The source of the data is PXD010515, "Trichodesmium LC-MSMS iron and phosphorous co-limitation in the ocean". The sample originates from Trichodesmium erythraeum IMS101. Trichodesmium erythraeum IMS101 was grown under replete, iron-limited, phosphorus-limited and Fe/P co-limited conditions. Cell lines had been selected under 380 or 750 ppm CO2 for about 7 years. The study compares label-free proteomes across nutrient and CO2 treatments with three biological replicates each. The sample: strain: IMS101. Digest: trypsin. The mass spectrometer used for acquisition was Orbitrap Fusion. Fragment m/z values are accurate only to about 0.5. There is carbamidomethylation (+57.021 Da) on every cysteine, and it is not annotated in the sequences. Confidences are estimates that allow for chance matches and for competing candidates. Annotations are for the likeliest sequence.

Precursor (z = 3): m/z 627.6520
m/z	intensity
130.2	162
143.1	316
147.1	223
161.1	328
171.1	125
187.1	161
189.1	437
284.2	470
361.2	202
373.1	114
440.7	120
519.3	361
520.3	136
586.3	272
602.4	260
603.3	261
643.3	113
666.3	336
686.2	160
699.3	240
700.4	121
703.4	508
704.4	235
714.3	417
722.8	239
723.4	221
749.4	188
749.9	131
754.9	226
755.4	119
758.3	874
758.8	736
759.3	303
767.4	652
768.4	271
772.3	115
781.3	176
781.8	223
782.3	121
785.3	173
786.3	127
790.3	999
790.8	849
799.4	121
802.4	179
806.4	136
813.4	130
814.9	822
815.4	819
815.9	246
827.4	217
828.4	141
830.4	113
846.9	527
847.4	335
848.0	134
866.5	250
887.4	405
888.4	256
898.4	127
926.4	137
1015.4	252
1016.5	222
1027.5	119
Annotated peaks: 147.1 is y1; 361.2 is y3; 519.3 is y5; 666.3 is y6; 767.4 is y7; 866.5 is y8; 754.9 is y13++; 790.3 is y14++; 846.9 is y15++; 189.1 is b2; 373.1 is b4; 643.3 is b6; 772.3 is b7; 887.4 is b8; 1015.4 is b9; 749.4 is y7-H2O; 171.1 is b2-H2O; 284.2 is b3-H2O; 802.4 is b15-H2O++; 161.1 is a2; 520.3 is y5 isotope; 768.4 is y7 isotope; 888.4 is b8 isotope
ID: STIANREDQVTM[+15.9949]GTTLK (prob. 99%)
Theoretical neutral mass: 1879.9309 Da; Intensity explained: 39%; Bonds covered: 12 of 16; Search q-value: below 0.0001; From protein: PUCC protein (Tery_0459, Q119A7); Residues: 246-262; Taxon: Trichodesmium erythraeum; Order taken from the database: S1-T2, N5-R6, G13-T14, T15-L16